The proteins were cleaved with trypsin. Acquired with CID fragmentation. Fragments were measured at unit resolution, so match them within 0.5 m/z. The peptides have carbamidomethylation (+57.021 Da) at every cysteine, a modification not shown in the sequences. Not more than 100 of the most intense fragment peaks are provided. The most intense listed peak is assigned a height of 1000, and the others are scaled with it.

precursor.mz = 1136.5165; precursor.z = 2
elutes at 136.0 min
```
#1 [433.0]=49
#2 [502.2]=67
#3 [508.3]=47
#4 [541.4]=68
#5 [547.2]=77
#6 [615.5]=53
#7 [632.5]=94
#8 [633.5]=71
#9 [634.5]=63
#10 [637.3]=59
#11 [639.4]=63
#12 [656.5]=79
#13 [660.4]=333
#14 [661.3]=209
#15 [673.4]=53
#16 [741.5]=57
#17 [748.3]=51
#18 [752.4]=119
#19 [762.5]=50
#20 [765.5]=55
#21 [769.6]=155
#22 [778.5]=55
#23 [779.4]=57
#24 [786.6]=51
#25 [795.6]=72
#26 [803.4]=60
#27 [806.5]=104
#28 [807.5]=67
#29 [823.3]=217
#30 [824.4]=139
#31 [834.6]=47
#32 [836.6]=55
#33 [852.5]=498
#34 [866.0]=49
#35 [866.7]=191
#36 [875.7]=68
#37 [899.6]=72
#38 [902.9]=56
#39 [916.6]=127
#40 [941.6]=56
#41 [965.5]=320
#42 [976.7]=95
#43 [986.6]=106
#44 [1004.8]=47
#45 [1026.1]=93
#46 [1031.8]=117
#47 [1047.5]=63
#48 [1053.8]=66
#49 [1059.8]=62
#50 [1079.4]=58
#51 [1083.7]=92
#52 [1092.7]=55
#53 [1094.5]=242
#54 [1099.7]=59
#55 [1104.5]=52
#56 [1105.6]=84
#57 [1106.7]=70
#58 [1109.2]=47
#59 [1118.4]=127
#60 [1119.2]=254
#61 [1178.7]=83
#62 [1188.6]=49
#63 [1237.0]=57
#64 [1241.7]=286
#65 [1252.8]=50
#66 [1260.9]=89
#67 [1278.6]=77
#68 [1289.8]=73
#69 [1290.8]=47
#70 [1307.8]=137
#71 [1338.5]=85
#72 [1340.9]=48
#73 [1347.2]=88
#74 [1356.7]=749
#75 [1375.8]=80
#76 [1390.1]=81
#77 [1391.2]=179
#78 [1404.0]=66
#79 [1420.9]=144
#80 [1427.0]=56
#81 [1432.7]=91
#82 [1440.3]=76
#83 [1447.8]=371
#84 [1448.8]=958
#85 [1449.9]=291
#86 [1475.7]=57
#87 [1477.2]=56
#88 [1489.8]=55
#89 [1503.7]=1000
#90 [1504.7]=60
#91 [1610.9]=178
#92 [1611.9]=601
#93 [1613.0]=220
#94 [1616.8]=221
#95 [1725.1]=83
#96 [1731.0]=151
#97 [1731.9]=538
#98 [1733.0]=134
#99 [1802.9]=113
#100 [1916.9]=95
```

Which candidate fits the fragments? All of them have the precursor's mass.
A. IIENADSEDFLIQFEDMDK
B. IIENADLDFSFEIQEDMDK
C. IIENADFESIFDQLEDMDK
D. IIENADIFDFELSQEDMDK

Answer: D
Compare the matched b and y ions: 10 for A, 16 for B, 11 for C and 24 for D.

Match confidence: confident, 99%
Ions assigned:
m/z 508.3: y4
m/z 541.4: b5
m/z 637.3: y5
m/z 639.4: b6-NH3
m/z 656.5: b6
m/z 741.5: a7
m/z 752.4: b7-NH3 or y12(2+)
m/z 765.5: y6
m/z 769.6: b7
m/z 834.6: y7-H2O
m/z 852.5: y7
m/z 866.7: y14(2+)
m/z 899.6: b8-NH3
m/z 916.6: b8
m/z 965.5: y8
m/z 1031.8: b9
m/z 1094.5: y9
m/z 1178.7: b10
m/z 1241.7: y10
m/z 1289.8: b11-H2O
m/z 1307.8: b11
m/z 1356.7: y11
m/z 1420.9: b12
m/z 1503.7: y12
m/z 1504.7: y12 M+1
m/z 1616.8: y13
m/z 1731.9: y14
m/z 1733.0: y14 M+1
m/z 1802.9: y15
m/z 1916.9: y16